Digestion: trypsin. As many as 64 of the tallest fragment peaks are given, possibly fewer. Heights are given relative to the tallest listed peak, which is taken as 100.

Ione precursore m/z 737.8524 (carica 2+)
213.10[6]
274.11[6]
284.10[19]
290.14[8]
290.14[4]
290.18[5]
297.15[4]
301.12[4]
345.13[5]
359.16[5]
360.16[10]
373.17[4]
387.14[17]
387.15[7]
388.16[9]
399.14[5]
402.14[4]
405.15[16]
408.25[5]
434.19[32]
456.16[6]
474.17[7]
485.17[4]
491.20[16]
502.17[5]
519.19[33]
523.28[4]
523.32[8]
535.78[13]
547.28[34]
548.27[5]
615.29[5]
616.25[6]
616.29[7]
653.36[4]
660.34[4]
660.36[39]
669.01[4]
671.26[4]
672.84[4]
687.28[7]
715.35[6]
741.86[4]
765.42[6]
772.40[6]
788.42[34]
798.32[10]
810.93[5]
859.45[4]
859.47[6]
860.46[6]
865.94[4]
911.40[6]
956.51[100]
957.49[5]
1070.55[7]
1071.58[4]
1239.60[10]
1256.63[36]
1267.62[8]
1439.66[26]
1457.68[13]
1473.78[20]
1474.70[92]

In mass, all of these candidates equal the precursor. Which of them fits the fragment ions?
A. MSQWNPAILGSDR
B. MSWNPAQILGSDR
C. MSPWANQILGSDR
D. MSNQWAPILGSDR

Answer: B, MSWNPAQILGSDR.

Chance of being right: 0.99
Assigned peaks: y2 = 290.14, y3-H2O = 359.16, internal-LGSD = 373.17, b3-H2O = 387.15, internal-SWN = 388.16, b3 = 405.15, y4 = 434.19, a4 = 491.20, b4-NH3 = 502.17, b4 = 519.19, internal-PAQIL = 523.32, y10^2+ = 535.78, y5 = 547.28, b5 = 616.25, y6 = 660.36, b6 = 687.28, y7 = 788.42, b7-NH3 = 798.32, y8 = 859.47, b8-NH3 = 911.40, y9 = 956.51, y10 = 1070.55, y11-NH3 = 1239.60, y11 = 1256.63, p = 1474.70